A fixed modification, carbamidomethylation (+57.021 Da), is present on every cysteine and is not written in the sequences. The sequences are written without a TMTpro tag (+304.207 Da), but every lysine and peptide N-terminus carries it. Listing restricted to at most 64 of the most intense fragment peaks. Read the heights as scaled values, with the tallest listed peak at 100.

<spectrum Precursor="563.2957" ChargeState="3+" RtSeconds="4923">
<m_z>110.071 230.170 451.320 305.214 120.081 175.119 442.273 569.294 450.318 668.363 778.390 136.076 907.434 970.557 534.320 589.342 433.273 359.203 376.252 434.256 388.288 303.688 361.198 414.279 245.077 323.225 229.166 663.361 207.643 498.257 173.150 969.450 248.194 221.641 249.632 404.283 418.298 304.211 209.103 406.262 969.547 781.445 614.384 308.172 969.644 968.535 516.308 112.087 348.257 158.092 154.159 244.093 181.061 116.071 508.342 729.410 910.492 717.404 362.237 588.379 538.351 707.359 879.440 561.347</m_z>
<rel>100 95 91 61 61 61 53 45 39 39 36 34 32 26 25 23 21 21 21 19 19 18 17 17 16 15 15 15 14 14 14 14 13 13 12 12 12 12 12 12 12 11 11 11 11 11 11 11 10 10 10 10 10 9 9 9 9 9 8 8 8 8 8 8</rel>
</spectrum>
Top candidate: AGTEDELVAHWR
Est. probability: 0.99
Elemental formula: C68[13C]7H115N19[15N]2O23
Calculated monoisotopic mass: 1686.8650 Da
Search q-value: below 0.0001
Protein match: Nesprin-3 (SYNE3, Q6ZMZ3)
Precursor neutral mass: 1686.865 Da
What each peak is: 175.12 -> y1, 361.20 -> y2, 498.26 -> y3, 249.63 -> y3++, 569.29 -> y4, 668.36 -> y5, 781.45 -> y6, 910.49 -> y7, 376.25 -> b1, 433.27 -> b2, 534.32 -> b3, 663.36 -> b4, 778.39 -> b5, 907.43 -> b6, 158.09 -> y1-NH3, 516.31 -> b3-H2O, 348.26 -> a1, 879.44 -> a6, 308.17 -> internal-VAH, 110.07 -> imm(H), 112.09 -> imm(R-NH3), 305.21 -> tag ion

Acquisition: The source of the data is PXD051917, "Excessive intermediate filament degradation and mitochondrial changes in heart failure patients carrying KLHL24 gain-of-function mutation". The specimen is from Homo sapiens. Digest: trypsin. Mass spectrometer Orbitrap Exploris 480, fragmentation HCD.